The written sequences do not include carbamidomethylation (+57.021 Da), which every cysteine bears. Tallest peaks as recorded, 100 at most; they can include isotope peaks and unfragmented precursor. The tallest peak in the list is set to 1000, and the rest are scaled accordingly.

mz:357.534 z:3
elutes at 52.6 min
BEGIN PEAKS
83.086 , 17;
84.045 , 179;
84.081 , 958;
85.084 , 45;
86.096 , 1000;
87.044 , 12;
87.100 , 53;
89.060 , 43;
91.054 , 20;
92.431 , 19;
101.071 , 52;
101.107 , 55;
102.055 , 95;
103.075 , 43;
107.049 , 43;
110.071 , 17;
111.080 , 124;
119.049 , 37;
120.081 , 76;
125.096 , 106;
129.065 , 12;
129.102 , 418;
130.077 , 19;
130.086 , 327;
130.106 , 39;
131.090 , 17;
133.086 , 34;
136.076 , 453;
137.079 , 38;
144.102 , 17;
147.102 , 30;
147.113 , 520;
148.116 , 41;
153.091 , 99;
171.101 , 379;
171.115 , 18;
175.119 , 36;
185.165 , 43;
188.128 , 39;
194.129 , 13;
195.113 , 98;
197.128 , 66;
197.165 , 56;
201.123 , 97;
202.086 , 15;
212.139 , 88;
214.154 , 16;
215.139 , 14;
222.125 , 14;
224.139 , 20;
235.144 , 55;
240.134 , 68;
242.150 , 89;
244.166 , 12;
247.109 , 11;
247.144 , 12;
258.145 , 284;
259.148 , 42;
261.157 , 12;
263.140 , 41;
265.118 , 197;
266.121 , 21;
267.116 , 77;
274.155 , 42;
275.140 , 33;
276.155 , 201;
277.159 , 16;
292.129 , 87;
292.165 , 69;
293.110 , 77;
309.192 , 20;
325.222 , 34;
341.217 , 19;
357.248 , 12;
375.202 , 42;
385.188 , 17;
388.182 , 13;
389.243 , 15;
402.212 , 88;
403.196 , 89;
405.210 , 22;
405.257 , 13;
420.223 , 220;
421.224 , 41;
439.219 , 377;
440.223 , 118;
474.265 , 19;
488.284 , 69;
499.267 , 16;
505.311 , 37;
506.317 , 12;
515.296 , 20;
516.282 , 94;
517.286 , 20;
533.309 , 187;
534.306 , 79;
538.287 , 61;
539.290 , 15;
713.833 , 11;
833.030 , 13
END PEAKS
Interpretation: KYQLVYEK
Chance of being right: 0.99
Elemental formula: C51H79N11O14
Theoretical neutral mass: 1069.5808 Da
Explained intensity: 72%
Bond coverage: 6 of 7
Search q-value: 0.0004
Neutral mass: 1069.580 Da
Residues whose order the peaks leave open: K1-Y2
Identified fragments:
  84.05 immonium E-H2O
  84.08 immonium K-NH3
  85.08 immonium K-NH3 M+1
  86.10 immonium L/I
  87.10 immonium L/I M+1
  101.07 immonium Q
  101.11 a1
  102.06 immonium E
  129.10 y1-H2O
  130.09 y1-NH3
  130.11 y1-H2O M+1
  131.09 y1-NH3 M+1
  136.08 immonium Y
  137.08 immonium Y M+1
  147.11 y1
  148.12 y1 M+1
  214.15 int. QL-CO
  235.14 int. VY-CO
  242.15 int. QL
  258.15 y2-H2O
  259.15 y2-H2O M+1
  263.14 int. VY
  274.16 b2-H2O
  275.14 b2-NH3
  276.16 y2
  277.16 y2 M+1
  292.13 int. YQ
  292.17 b2
  341.22 int. QLV
  402.21 b3-H2O
  403.20 b3-NH3
  420.22 b3
  421.22 b3 M+1
  439.22 y3
  440.22 y3 M+1
  505.31 a4
  506.32 a4 M+1
  515.30 b4-H2O
  516.28 b4-NH3
  517.29 b4-NH3 M+1
  533.31 b4
  538.29 y4
  539.29 y4 M+1

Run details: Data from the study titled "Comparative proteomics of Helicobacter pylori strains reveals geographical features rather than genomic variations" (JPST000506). Sample conditions: organism: Helicobacter pylori. The protease used was trypsin.